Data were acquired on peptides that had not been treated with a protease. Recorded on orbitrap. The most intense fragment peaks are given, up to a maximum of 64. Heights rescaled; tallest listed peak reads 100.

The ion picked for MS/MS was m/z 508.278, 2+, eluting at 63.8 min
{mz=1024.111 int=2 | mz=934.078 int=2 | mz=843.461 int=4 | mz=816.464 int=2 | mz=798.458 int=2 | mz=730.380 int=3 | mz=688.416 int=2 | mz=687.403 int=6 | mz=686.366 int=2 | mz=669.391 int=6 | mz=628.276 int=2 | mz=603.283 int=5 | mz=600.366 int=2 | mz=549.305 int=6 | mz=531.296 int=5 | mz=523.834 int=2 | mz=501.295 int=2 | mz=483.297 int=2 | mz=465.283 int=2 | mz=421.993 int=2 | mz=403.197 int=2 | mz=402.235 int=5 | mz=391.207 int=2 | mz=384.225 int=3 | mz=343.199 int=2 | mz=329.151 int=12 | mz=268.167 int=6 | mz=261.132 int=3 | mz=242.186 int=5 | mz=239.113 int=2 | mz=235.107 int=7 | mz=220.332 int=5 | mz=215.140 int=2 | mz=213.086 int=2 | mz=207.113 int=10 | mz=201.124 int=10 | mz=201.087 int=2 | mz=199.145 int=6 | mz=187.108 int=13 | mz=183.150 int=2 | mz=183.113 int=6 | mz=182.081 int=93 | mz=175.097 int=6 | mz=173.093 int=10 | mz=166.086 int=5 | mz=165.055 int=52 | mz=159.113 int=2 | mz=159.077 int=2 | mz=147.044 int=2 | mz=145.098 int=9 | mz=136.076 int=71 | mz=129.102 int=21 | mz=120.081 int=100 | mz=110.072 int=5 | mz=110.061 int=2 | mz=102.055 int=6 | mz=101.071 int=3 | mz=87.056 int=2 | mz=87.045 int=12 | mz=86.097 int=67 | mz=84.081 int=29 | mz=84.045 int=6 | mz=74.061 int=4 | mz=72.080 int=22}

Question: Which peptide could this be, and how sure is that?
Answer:
* ATIKSVSFY | 0.99

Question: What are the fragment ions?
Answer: {"imm F": 120.081, "y1": 182.081, "imm Y": 136.076, "imm L/I": 86.097, "imm K-NH3": 84.081, "imm V": 72.080, "internal SV": 187.108, "y2": 329.151, "b2": 173.093, "internal SF-CO": 207.113, "a2": 145.098, "internal SF": 235.107, "b7": 687.403, "b3-H2O": 268.167, "b7-H2O": 669.391, "internal IK": 242.186, "internal KSVS": 402.235, "y7": 843.461, "imm T": 74.061, "y6": 730.380, "b5-H2O": 483.297, "b5": 501.295, "b6": 600.366, "internal SV-CO": 159.113, "internal TI": 215.140, "b8-H2O": 816.464}

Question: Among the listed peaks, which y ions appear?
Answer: y1, y2, y6 and y7.

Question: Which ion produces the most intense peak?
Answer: For m/z 120.081, the assignment is imm F: the immonium ion of phenylalanine.